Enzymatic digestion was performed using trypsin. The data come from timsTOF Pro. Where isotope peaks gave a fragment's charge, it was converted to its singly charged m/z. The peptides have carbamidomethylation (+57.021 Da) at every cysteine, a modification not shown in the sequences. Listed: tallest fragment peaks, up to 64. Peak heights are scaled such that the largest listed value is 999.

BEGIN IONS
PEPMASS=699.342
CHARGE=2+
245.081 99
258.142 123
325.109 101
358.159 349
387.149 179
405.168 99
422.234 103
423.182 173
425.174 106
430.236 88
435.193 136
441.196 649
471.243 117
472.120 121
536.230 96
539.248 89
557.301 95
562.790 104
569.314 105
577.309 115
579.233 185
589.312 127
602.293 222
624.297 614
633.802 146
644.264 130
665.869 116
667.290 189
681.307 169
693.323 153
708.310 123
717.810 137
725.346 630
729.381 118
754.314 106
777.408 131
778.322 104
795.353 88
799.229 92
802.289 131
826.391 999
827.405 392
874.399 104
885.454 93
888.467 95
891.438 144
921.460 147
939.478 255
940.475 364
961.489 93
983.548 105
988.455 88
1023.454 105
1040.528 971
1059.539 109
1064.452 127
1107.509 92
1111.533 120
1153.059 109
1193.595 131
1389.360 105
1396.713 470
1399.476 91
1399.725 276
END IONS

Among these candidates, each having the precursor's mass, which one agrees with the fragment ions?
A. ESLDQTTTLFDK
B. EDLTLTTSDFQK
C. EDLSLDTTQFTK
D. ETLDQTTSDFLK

B, sequence EDLTLTTSDFQK.

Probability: 0.99
Peak identities: 422.23 = y(3), 624.30 = y(5), 725.35 = y(6), 826.39 = y(7), 939.48 = y(8), 1040.53 = y(9), 577.31 = y(10)^2+, 245.08 = b(2), 358.16 = b(3), 258.14 = y(2)-NH3, 708.31 = y(6)-NH3, 921.46 = y(8)-H2O, 441.20 = b(4)-H2O